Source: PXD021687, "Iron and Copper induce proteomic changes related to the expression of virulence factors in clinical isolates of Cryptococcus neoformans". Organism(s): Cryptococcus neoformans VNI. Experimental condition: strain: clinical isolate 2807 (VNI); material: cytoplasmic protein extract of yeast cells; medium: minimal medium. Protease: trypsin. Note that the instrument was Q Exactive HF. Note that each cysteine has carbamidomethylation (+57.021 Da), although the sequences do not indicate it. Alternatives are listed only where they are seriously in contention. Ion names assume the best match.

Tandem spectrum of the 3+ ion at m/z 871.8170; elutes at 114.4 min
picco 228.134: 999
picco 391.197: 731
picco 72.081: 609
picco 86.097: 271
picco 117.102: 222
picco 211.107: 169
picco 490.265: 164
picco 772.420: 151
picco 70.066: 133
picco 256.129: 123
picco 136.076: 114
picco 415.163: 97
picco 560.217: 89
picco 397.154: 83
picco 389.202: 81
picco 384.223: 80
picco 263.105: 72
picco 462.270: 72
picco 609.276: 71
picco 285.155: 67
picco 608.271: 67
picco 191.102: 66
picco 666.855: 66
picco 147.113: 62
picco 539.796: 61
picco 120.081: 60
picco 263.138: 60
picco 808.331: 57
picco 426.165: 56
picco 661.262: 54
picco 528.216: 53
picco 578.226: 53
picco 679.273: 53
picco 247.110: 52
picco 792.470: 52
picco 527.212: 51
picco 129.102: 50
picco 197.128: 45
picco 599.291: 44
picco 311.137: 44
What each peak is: 147.113 (y1) | 666.855 (y12++) | 228.134 (b2) | 391.197 (b3) | 490.265 (b4) | 129.102 (y1-H2O) | 211.107 (b2-NH3) | 462.270 (a4) | 197.128 (int(VP)) | 256.129 (int(PGT)) | 263.138 (int(YV)) | 70.066 (immonium P) | 72.081 (immonium V) | 86.097 (immonium L/I) | 136.076 (immonium Y)
Top hit: VQYVPQRPSILPGTPYDLLETVK
Assignment confidence: 0.60
Other possibilities: something else [0.40]
Precursor neutral mass: 2612.429 Da